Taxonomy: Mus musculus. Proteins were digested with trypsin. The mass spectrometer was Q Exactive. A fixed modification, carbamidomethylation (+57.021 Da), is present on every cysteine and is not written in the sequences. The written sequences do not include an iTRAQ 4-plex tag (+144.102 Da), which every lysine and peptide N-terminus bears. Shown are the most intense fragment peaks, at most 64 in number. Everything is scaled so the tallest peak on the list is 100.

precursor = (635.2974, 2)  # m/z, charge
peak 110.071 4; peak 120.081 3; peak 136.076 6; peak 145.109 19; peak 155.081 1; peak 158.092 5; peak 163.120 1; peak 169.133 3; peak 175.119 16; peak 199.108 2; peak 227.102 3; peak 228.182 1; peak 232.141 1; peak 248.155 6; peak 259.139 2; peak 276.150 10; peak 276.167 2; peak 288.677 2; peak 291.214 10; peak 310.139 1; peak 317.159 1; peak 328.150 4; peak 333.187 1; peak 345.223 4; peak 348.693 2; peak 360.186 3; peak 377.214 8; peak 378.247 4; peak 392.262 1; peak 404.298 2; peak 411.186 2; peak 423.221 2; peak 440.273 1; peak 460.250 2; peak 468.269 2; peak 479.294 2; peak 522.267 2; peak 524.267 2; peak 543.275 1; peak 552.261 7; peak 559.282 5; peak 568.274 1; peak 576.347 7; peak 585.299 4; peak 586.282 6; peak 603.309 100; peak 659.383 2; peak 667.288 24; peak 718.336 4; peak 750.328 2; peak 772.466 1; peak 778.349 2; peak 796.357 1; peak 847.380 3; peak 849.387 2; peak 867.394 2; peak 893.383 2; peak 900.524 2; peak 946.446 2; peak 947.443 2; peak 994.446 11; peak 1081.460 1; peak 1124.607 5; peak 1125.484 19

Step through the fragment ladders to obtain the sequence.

From precursor m/z 635.2974 and charge 2+, the neutral mass comes to 1268.580 Da.

Stepping through the y ions from the C-terminus, beginning from water plus a proton (19.018):
y1 175.119: +156.101 = R
y2 276.167: +101.048 = T
y3 377.214: +101.047 = T
y5 603.309: +226.095 = a gap, perhaps E + P
y6 718.336: +115.027 = D
y7 847.380: +129.044 = E
From the last y ion to the whole peptide (MH+): 422.21 = a gap, perhaps D + Y, or F + M, after taking off the terminal +144.10

b series, reading in from the N-terminus, initial value a proton (1.007):
b1 276.150: +275.143 = M with the terminal +144.10
b2 423.221: +147.071 = F
b3 552.261: +129.040 = E
b4 667.288: +115.027 = D
b6 893.383: +226.095 = a gap, perhaps E + P
From the final b ion to the full peptide (MH+, water subtracted): 358.19 = a gap of unknown composition

So far the sequence reads MFED[226.095]TTR, with masses in place of the unread parts.

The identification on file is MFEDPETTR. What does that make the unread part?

226.095 Da is PE, whose residues add up to 226.095.
Its calculated mass is 1268.583 Da, and the precursor gives 1268.580.

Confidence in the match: 99%
Annotated peaks: y1 = 175.119, y2 = 276.167, y3 = 377.214, y5 = 603.309, y6 = 718.336, y7 = 847.380, b1 = 276.150, b2 = 423.221, b3 = 552.261, b4 = 667.288, b6 = 893.383, y1-NH3 = 158.092, y2-NH3 = 259.139, y3-NH3 = 360.186, y5-H2O = 585.299, y5-NH3 = 586.282, a1 = 248.155, a3 = 524.267, internal PE-CO = 199.108, internal PE = 227.102, internal PET-H2O = 310.139, internal PET = 328.150, imm. F = 120.081, intact tag = 145.109